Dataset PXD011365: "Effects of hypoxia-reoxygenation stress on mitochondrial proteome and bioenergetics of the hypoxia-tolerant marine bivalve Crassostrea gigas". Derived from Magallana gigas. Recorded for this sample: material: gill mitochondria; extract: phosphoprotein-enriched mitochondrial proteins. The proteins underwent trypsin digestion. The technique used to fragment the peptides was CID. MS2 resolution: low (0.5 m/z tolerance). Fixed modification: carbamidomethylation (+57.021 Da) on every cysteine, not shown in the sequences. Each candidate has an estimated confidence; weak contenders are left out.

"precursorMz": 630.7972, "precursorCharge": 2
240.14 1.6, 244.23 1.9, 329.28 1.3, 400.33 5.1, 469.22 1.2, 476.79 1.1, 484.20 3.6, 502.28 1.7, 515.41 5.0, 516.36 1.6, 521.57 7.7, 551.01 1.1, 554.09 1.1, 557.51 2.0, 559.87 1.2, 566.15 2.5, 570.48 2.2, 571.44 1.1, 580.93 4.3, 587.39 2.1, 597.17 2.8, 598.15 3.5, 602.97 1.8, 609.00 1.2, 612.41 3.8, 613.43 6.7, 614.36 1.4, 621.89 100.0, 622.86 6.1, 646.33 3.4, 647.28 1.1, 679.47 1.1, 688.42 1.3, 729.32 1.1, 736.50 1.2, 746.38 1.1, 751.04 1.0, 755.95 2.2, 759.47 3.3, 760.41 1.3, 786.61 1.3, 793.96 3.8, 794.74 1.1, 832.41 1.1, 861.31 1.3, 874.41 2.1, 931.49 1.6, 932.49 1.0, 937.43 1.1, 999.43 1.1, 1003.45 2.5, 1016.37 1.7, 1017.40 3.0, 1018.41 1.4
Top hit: EQEDLMDRPK
Reliability: 99%
Modified residues: none
Formula: C51H85N15O20S
Precursor mass error: -1.4 ppm
Backbone bonds with an ion: 7 of 9
Assigned peaks:
ion	m/z
y3	400.33
b4-H2O	484.20
y4	515.41
y4 M+1	516.36
a5	587.39
b5-H2O	597.17
b5-NH3	598.15
prec-H2O++	621.89
y5	646.33
y5 M+1	647.28
y6	759.47
y6 M+1	760.41
y7	874.41
y8	1003.45
b8	1017.40
b8 M+1	1018.41